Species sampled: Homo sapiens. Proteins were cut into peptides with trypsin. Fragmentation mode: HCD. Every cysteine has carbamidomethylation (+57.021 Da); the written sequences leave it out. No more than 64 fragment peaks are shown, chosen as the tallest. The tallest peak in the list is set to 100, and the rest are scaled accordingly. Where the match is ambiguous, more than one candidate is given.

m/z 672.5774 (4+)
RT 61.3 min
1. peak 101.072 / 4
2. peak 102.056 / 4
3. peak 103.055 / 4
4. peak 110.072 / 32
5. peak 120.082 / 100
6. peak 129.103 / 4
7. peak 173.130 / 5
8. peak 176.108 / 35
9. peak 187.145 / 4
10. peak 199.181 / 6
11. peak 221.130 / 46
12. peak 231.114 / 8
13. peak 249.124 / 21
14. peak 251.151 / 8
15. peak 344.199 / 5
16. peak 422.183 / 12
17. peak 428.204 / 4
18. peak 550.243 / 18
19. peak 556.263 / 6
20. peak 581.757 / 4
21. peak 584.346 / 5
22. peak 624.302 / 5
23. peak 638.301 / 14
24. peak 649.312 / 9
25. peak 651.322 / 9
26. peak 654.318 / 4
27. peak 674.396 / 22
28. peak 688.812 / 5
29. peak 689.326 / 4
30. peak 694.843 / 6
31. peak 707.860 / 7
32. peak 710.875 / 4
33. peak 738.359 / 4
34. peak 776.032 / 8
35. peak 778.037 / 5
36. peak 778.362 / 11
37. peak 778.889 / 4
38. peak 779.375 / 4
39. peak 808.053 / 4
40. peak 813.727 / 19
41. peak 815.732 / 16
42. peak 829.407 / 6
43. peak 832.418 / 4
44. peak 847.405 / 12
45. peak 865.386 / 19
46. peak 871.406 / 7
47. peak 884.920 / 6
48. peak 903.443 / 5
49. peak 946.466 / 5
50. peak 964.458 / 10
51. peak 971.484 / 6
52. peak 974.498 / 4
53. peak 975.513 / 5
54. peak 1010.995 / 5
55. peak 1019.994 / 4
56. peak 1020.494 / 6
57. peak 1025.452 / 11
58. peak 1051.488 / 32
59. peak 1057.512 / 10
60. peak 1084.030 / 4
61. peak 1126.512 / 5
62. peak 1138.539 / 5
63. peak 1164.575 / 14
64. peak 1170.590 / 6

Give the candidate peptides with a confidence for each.
FTLCSHGVQAGDLHLSVSEVQSCR, probability 99%

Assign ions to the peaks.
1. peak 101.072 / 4 [immonium Q]
2. peak 102.056 / 4 [immonium E]
3. peak 103.055 / 4 [n/a]
4. peak 110.072 / 32 [immonium H]
5. peak 120.082 / 100 [immonium F]
6. peak 129.103 / 4 [n/a]
7. peak 173.130 / 5 [n/a]
8. peak 176.108 / 35 [n/a]
9. peak 187.145 / 4 [n/a]
10. peak 199.181 / 6 [n/a]
11. peak 221.130 / 46 [a2]
12. peak 231.114 / 8 [b2-H2O]
13. peak 249.124 / 21 [b2]
14. peak 251.151 / 8 [internal LH]
15. peak 344.199 / 5 [b3-H2O]
16. peak 422.183 / 12 [y3]
17. peak 428.204 / 4 [n/a]
18. peak 550.243 / 18 [y4]
19. peak 556.263 / 6 [n/a]
20. peak 581.757 / 4 [n/a]
21. peak 584.346 / 5 [n/a]
22. peak 624.302 / 5 [n/a]
23. peak 638.301 / 14 [n/a]
24. peak 649.312 / 9 [y5]
25. peak 651.322 / 9 [y11^2]
26. peak 654.318 / 4 [n/a]
27. peak 674.396 / 22 [n/a]
28. peak 688.812 / 5 [n/a]
29. peak 689.326 / 4 [n/a]
30. peak 694.843 / 6 [n/a]
31. peak 707.860 / 7 [y12^2]
32. peak 710.875 / 4 [n/a]
33. peak 738.359 / 4 [n/a]
34. peak 776.032 / 8 [y21^3]
35. peak 778.037 / 5 [n/a]
36. peak 778.362 / 11 [y6]
37. peak 778.889 / 4 [n/a]
38. peak 779.375 / 4 [n/a]
39. peak 808.053 / 4 [n/a]
40. peak 813.727 / 19 [y22^3]
41. peak 815.732 / 16 [n/a]
42. peak 829.407 / 6 [y15^2]
43. peak 832.418 / 4 [n/a]
44. peak 847.405 / 12 [y23^3]
45. peak 865.386 / 19 [y7]
46. peak 871.406 / 7 [n/a]
47. peak 884.920 / 6 [y16-NH3^2]
48. peak 903.443 / 5 [b17-NH3^2]
49. peak 946.466 / 5 [b18-H2O^2]
50. peak 964.458 / 10 [y8]
51. peak 971.484 / 6 [y18^2]
52. peak 974.498 / 4 [n/a]
53. peak 975.513 / 5 [n/a]
54. peak 1010.995 / 5 [b19-H2O^2]
55. peak 1019.994 / 4 [b19^2]
56. peak 1020.494 / 6 [b19^2 M+1]
57. peak 1025.452 / 11 [n/a]
58. peak 1051.488 / 32 [y9]
59. peak 1057.512 / 10 [n/a]
60. peak 1084.030 / 4 [n/a]
61. peak 1126.512 / 5 [n/a]
62. peak 1138.539 / 5 [n/a]
63. peak 1164.575 / 14 [y10]
64. peak 1170.590 / 6 [n/a]

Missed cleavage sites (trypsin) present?
No site was missed.

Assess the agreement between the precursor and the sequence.
Error in ppm: +7.9 (calculated m/z 672.5721).

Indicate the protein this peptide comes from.
Valine--tRNA ligase, mitochondrial (VARS2, Q5ST30), residues 720 to 743.